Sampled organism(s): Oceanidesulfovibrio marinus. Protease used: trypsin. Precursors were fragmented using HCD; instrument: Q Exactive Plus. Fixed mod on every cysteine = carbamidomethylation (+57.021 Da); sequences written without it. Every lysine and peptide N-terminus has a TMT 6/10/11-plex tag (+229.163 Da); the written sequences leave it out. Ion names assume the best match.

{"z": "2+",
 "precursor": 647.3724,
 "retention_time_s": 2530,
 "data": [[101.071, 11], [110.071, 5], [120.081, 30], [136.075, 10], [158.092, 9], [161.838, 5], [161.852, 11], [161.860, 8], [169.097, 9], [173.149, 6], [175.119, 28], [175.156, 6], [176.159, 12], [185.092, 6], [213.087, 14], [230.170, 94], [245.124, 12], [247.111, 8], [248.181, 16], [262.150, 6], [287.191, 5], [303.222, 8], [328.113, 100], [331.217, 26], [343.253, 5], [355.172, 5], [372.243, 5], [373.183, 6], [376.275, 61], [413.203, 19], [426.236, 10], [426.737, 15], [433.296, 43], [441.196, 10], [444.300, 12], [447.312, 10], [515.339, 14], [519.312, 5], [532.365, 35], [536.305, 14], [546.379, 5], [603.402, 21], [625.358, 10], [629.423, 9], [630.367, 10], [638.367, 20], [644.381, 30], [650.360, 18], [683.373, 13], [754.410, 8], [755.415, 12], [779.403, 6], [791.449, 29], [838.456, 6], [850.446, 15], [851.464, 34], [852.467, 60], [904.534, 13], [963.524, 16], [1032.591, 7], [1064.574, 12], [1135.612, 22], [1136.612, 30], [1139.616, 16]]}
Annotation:
m/z 101.071: immonium Q
m/z 120.081: immonium F
m/z 158.092: y1-NH3
m/z 175.119: y1
m/z 230.170: intact tag
m/z 245.124: y2-NH3
m/z 262.150: y2
m/z 303.222: a1
m/z 331.217: b1
m/z 373.183: y3-NH3
m/z 444.300: b2
m/z 515.339: b3
m/z 638.367: precursor-H2O^2
m/z 644.381: b4
m/z 650.360: y5
m/z 779.403: y6
m/z 791.449: b5
m/z 850.446: y7
m/z 904.534: b6
m/z 963.524: y8
m/z 1032.591: b7
Interpretation: TIAEFLQSR (high)
Measured neutral mass: 1292.730 Da | Order not fixed by the main ion series: none